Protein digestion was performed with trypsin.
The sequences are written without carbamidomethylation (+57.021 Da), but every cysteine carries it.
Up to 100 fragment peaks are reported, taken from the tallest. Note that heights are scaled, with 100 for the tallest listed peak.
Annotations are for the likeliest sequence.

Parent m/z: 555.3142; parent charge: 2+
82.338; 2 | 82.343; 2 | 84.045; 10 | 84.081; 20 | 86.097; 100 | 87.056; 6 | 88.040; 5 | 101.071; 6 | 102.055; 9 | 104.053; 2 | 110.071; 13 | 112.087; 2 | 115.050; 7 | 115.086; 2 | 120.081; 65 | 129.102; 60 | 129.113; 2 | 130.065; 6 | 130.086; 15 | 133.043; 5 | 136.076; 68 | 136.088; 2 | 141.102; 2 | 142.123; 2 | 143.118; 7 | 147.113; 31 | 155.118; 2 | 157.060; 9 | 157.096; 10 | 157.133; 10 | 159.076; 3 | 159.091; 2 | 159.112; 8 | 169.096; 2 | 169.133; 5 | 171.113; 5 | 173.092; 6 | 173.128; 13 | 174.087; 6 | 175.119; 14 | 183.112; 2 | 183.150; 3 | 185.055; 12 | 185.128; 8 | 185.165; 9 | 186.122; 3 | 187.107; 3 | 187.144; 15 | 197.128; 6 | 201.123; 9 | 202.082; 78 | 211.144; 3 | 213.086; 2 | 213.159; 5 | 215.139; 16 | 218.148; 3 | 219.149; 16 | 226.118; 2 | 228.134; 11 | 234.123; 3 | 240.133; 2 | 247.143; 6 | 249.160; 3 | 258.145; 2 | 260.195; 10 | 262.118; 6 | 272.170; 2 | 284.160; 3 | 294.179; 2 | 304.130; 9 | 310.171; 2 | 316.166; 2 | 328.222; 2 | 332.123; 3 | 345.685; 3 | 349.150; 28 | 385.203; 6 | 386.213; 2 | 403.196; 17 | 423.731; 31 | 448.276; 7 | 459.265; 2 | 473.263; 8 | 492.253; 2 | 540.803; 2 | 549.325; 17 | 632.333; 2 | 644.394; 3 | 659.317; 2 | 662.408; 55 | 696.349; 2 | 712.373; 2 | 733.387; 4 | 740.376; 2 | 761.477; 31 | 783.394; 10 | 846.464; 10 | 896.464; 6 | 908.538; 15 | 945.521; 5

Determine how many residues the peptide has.
It contains 10 residues.

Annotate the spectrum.
147.11,y1
260.20,y2
448.28,y4
549.33,y5
662.41,y6
761.48,y7
908.54,y8
202.08,b2
349.15,b3
129.10,y1-H2O
130.09,y1-NH3
644.39,y6-H2O
185.06,b2-NH3
332.12,b3-NH3
174.09,a2
185.17,int VL-CO
187.14,int LT-CO
197.13,int LT-H2O
213.16,int VL
215.14,int LT
219.15,int FV-CO
234.12,int NF-CO
247.14,int FV
262.12,int NF
84.08,imm(K-NH3)
86.10,imm(L/I)
87.06,imm(N)
120.08,imm(F)

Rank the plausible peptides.
SNFVLTSTIK [0.99]